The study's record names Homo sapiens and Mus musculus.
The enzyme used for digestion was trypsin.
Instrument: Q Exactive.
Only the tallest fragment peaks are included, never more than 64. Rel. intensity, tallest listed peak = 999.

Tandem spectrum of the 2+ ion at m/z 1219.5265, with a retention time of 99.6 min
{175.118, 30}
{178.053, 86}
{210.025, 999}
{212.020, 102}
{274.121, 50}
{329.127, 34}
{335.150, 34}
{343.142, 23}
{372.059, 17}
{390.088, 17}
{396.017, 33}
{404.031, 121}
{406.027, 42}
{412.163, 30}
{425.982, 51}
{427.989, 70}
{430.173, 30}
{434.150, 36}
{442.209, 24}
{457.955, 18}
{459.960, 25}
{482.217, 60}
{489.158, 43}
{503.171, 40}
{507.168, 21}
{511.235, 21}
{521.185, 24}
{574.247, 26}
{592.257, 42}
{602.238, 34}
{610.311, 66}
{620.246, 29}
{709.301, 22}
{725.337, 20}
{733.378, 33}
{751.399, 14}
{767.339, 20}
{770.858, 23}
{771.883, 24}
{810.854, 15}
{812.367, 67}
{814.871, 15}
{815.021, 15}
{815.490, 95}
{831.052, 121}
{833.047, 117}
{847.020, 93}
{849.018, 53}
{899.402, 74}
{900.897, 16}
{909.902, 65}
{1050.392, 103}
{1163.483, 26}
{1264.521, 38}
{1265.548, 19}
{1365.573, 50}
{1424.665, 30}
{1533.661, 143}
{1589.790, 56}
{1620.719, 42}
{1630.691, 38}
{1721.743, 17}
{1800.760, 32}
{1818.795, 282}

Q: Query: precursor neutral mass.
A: 2437.038 Da = 2 × (m/z − 1.00728).

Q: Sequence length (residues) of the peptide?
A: It contains 21 residues.

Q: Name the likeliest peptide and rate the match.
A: LC[Carbamidomethyl]C[Carbamidomethyl]SVPTSPATTIC[Trioxidation]SSDKFC[Carbamidomethyl]R
ID confidence: 0.90
Alternatives: none

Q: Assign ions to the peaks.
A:
- 175.118: y1
- 335.150: y2
- 482.217: y3
- 610.311: y4
- 725.337: y5
- 812.367: y6
- 899.402: y7
- 1050.392: y8
- 1163.483: y9
- 1264.521: y10
- 1365.573: y11
- 1533.661: y13
- 767.339: y13(2+)
- 810.854: y14(2+)
- 1721.743: y15
- 1818.795: y16
- 909.902: y16(2+)
- 274.121: b2
- 434.150: b3
- 521.185: b4
- 620.246: b5
- 900.897: y16-H2O(2+)
- 503.171: b4-H2O
- 602.238: b5-H2O
- 592.257: a5
- 507.168: C[Carbamidomethyl]C[Carbamidomethyl]SV internal